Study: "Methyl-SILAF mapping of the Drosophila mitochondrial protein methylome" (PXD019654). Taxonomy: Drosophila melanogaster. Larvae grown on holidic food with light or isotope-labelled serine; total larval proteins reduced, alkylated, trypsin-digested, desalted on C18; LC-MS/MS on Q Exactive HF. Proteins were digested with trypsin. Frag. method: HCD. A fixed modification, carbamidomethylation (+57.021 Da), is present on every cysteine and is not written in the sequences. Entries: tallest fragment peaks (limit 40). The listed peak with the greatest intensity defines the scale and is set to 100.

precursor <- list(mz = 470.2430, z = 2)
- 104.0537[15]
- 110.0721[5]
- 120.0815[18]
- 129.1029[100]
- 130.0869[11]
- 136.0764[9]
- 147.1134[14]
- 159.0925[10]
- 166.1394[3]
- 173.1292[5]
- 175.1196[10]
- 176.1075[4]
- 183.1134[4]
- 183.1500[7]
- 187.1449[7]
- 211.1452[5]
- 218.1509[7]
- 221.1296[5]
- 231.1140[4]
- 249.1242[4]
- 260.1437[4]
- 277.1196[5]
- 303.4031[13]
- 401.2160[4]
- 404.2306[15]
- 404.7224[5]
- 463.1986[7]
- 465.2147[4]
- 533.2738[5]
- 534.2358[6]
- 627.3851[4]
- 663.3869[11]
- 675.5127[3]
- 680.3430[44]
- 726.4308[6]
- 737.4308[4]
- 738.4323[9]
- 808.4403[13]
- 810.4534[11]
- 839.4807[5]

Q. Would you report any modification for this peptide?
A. No, nothing to report.

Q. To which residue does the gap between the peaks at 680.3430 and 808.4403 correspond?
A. A gap of 128.0973 fits lysine (K), residue mass 128.0950.

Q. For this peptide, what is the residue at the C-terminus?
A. Lysine, i.e. K.

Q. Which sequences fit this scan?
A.
- MKFEWAK	99%

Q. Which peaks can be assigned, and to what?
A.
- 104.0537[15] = Imm-M
- 110.0721[5] = unassigned
- 120.0815[18] = Imm-F
- 129.1029[100] = y1-H2O+
- 130.0869[11] = y1-NH3+
- 136.0764[9] = unassigned
- 147.1134[14] = y1+
- 159.0925[10] = Imm-W
- 166.1394[3] = unassigned
- 173.1292[5] = unassigned
- 175.1196[10] = unassigned
- 176.1075[4] = unassigned
- 183.1134[4] = unassigned
- 183.1500[7] = unassigned
- 187.1449[7] = unassigned
- 211.1452[5] = unassigned
- 218.1509[7] = y2+
- 221.1296[5] = unassigned
- 231.1140[4] = unassigned
- 249.1242[4] = unassigned
- 260.1437[4] = b2+
- 277.1196[5] = unassigned
- 303.4031[13] = unassigned
- 401.2160[4] = unassigned
- 404.2306[15] = y3+
- 404.7224[5] = y6++
- 463.1986[7] = FEW internal
- 465.2147[4] = unassigned
- 533.2738[5] = y4+
- 534.2358[6] = FEWA internal
- 627.3851[4] = unassigned
- 663.3869[11] = unassigned
- 675.5127[3] = unassigned
- 680.3430[44] = y5+
- 726.4308[6] = unassigned
- 737.4308[4] = unassigned
- 738.4323[9] = unassigned
- 808.4403[13] = y6+
- 810.4534[11] = unassigned
- 839.4807[5] = unassigned

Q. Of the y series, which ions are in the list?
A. y1, y2, y3, y4, y5 and y6.

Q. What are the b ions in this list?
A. b2.

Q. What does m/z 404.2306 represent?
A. The signal at m/z 404.2306 is annotated y3+: the last 3 residues (WAK), charge 1+.

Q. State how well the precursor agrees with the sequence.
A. Calc. m/z 470.2415, error +3.2 ppm.